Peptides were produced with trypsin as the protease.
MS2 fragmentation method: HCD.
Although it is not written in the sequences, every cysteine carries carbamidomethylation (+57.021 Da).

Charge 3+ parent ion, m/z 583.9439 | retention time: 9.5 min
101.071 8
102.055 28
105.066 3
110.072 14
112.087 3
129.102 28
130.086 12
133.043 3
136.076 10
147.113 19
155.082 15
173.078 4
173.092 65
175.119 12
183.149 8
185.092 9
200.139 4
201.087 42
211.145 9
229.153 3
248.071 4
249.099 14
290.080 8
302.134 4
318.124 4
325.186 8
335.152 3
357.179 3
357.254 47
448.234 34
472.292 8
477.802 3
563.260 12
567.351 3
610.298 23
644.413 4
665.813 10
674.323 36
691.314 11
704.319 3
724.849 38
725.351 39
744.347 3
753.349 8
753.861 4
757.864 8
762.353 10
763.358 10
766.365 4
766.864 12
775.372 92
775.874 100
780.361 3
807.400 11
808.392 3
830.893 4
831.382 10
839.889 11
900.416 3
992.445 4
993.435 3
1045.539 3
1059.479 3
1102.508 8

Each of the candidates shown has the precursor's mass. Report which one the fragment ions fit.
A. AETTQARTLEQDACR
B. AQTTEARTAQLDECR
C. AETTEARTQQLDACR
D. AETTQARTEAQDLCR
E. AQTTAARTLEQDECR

AETTQARTEAQDLCR, labeled D.

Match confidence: 0.99
Annotated peaks: immonium Q = 101.071; immonium E = 102.055; immonium R-NH3 = 112.087; immonium C(cam) = 133.043; a2 = 173.092; y1 = 175.119; b2 = 201.087; b3 = 302.134; y2-NH3 = 318.124; y2 = 335.152; QDL internal = 357.179; y3 = 448.234; y4 = 563.260; y10^2 = 610.298; y11-NH3^2 = 665.813; y11^2 = 674.323; y5 = 691.314; y12^2 = 724.849; y12^2 13C = 725.351; y6-H2O = 744.347; y6 = 762.353; y13-H2O^2 = 766.365; y13-NH3^2 = 766.864; y13^2 = 775.372; y13^2 13C = 775.874; y14-H2O^2 = 830.893; y14-NH3^2 = 831.382; y14^2 = 839.889; y8 = 992.445